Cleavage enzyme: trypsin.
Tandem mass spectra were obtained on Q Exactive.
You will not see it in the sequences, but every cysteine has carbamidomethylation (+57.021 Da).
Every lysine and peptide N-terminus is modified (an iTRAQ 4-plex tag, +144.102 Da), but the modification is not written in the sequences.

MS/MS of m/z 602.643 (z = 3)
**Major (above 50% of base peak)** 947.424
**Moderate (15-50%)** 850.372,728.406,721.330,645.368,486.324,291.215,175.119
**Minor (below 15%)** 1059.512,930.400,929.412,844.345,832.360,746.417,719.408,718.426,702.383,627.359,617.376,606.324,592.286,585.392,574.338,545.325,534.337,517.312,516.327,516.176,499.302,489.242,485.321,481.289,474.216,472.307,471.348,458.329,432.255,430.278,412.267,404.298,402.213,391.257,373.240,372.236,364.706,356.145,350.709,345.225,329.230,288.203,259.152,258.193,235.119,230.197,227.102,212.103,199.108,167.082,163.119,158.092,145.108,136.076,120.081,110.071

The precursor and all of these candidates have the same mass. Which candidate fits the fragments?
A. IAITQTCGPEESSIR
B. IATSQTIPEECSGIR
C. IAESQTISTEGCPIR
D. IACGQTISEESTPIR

The answer is IATSQTIPEECSGIR, option B. Per candidate, the matched b and y ions number 4 for A, 15 for B, 4 for C and 5 for D.

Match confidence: confident, 99%
Annotated peaks: {"y1": 175.119, "y2": 288.203, "y3": 345.225, "y4": 432.255, "y5": 592.286, "y6": 721.330, "y7": 850.372, "y8": 947.424, "y8++": 474.216, "b1": 258.193, "b2": 329.230, "b3": 430.278, "b4": 517.312, "b5": 645.368, "b6": 746.417, "y1-NH3": 158.092, "y7-H2O": 832.360, "y8-H2O": 929.412, "y8-NH3": 930.400, "b3-H2O": 412.267, "b4-H2O": 499.302, "b5-H2O": 627.359, "b6-H2O": 728.406, "a1": 230.197, "a5": 617.376, "a6": 718.426, "internal PE-CO": 199.108, "internal PE": 227.102, "internal PEE": 356.145, "internal PEEC": 516.176, "cleaved tag": 145.108}